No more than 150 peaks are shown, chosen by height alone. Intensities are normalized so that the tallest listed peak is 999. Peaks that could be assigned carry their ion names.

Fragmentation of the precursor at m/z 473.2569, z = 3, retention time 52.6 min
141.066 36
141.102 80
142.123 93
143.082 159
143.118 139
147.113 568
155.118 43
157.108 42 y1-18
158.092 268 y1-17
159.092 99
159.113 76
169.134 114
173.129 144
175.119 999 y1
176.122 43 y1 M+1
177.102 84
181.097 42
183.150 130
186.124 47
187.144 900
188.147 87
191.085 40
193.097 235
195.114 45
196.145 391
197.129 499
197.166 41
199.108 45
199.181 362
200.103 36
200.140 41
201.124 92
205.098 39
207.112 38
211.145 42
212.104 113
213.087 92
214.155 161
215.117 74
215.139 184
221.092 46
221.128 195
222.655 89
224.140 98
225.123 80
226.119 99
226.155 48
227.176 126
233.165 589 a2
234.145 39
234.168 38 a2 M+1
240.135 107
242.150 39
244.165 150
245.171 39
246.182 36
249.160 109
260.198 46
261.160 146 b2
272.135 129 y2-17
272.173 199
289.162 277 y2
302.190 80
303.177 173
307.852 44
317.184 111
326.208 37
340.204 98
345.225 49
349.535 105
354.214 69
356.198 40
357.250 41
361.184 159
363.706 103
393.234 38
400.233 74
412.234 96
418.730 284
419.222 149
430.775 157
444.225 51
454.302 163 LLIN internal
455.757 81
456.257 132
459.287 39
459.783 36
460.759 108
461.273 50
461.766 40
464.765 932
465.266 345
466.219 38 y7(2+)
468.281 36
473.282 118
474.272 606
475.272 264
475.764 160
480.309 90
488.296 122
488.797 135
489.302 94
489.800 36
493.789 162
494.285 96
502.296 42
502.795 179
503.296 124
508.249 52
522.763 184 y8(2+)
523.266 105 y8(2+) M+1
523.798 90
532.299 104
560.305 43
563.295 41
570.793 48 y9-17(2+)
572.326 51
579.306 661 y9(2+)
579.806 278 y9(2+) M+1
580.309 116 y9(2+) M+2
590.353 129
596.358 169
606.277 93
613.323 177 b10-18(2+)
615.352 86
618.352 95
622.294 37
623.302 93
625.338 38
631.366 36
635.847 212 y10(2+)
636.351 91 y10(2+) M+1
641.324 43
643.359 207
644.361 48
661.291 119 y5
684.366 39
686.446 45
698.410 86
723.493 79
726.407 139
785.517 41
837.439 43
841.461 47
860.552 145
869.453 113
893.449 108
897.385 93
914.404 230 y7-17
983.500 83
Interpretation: FLLINRNEENR
Est. probability: 99%
Modifications: none
Calculated monoisotopic mass: 1416.7474 Da
Matched intensity: 24%
Cleavages seen: 7 of 10
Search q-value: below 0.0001
From protein: Solute carrier family 2, facilitated glucose transporter member 1 (SLC2A1, A0A3Q2HV80)
Precursor neutral mass: 1416.749 Da
Residues whose order the peaks leave open: N5-R6, N7-E9

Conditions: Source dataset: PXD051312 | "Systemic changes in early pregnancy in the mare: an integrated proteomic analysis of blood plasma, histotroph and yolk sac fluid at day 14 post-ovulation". The sample was taken from Equus caballus. Protein cleavage by trypsin. Method used for fragmentation: HCD.